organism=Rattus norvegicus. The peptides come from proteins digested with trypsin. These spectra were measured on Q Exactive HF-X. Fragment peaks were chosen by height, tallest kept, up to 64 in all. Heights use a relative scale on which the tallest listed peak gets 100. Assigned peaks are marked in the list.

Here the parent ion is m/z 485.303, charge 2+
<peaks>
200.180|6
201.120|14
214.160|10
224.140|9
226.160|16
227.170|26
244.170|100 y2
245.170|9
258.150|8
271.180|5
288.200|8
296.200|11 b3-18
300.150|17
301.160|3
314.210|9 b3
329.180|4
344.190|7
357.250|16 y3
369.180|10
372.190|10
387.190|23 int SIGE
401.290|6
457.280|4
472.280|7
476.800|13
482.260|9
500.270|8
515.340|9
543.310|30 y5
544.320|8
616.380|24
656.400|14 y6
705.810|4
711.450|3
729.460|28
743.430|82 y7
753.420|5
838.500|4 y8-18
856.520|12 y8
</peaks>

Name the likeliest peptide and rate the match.
LLSIGELPK
Est. probability: 99%

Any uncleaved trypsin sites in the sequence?
Missed sites: 0.

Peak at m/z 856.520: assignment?
m/z 856.520: y8, the last 8 residues (LSIGELPK), charge 1+.

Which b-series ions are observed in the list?
b3.

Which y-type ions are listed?
y2, y3, y5, y6, y7 and y8.